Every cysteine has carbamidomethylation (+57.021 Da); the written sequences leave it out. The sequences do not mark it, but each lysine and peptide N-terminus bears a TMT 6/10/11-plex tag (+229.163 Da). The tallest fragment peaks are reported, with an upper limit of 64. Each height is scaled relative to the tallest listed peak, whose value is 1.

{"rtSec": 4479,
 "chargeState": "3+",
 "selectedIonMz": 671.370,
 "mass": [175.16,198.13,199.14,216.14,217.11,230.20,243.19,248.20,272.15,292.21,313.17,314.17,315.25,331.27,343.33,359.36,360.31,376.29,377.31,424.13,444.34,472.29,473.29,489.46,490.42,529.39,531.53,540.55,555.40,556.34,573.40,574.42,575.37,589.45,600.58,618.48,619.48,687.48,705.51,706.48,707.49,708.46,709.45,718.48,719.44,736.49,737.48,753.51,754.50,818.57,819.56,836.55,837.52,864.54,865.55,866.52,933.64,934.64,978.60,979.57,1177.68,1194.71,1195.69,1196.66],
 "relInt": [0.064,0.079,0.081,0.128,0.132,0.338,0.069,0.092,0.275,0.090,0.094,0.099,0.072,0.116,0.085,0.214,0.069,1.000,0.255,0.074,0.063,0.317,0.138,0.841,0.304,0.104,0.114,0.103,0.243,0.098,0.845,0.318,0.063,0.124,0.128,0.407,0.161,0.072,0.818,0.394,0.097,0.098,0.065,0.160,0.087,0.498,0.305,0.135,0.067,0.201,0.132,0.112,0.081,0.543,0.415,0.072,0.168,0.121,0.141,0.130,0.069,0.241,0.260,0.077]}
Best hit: ELTYQNTDLSEIK
Estimated probability: 99%
Other candidates: none close
Modified residues: only the fixed ones | Molecular formula: C83[13C]8H148N18[15N]2O30 | Monoisotopic mass: 2011.0879 Da | Explained intensity: 74% | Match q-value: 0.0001 | Protein match: Leucine-rich repeat flightless-interacting protein 1 (LRRFIP1, Q32MZ4) | Location: 594-606 | Taxon: Homo sapiens | Residues whose order the peaks leave open: E1-L2
Matched peaks:
376.29 y1
573.40 b3
489.46 y2
705.51 y4
864.54 b5
736.49 b4
618.48 y3
706.48 y4 13C
574.42 b3 13C
472.29 b2
737.48 b4 13C
490.42 y2 13C
377.31 y1 13C
555.40 b3-H2O
1194.71 b8
359.36 b1 or y1-NH3
818.57 y5
933.64 y6
619.48 y3 13C
718.48 b4-H2O
978.60 b6
473.29 b2 13C
753.51 b11-H2O^2+
819.56 y5 13C
934.64 y6 13C
331.27 a1
531.53 b7-H2O^2+
836.55 a5
540.55 b7^2+
708.46 a4
556.34 b3-H2O 13C
719.44 b4-H2O 13C
687.48 y4-H2O
1177.68 b8-NH3
444.34 a2

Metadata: Organism of origin: Homo sapiens. Digestion protease: trypsin. For these measurements the instrument was Orbitrap Fusion and fragmentation was done by HCD. Fragments were measured at unit resolution, so match them within 0.5 m/z.